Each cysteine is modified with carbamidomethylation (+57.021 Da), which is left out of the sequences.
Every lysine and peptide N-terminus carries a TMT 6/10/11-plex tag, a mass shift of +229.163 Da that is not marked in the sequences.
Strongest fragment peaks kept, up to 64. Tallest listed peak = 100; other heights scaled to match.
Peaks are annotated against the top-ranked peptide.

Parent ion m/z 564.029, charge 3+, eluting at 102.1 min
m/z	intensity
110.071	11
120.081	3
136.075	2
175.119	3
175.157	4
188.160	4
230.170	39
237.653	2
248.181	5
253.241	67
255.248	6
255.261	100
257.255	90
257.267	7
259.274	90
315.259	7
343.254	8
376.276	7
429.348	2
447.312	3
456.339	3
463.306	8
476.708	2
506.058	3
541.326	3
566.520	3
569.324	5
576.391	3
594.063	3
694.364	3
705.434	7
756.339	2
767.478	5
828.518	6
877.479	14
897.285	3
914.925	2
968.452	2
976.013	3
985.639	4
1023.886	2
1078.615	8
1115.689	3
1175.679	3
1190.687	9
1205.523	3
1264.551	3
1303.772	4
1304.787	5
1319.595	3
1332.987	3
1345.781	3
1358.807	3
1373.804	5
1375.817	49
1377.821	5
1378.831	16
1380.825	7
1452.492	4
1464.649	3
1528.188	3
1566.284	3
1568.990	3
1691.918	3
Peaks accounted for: 376.28 [y1 +K], 463.31 [y2 +S], 576.39 [y3 +I], 705.43 [y4 +E], 877.48 [y6 +GD], 343.25 [b1 +L], 456.34 [b2 +L], 985.64 [b5 +KGD], 315.26 [a1], 230.17 [intact tag]
Best match: LLKGDEISK
Assignment confidence: high, 90%
Formula: C68[13C]12H139N14[15N]3O21 | Intensity explained: 14% | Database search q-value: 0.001 | From protein: Mitochondria-eating protein C-terminal domain-containing protein (MGAL_10B076470, A0A8B6D420) | Location: 37-45 | Taxon: Mytilus galloprovincialis | Precursor neutral mass: 1689.065 Da | Order not shown by the fragments: G4-D5

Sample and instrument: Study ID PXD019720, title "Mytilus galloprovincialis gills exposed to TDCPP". Sampled organism(s): Mytilus galloprovincialis. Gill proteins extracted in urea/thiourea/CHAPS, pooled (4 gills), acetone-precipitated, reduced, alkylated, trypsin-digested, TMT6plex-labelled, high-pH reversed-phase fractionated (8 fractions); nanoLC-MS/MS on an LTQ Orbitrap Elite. Recorded for this sample: run type: fraction series; material: gills; mixed conditions: control, solvent control (acetone) and TDCPP 10 µg/L at 7 and 28 days; extract: high pH reversed-phase peptide fraction; fraction: fraction 6. The sample was digested using trypsin. Instrument of acquisition: LTQ Orbitrap Elite.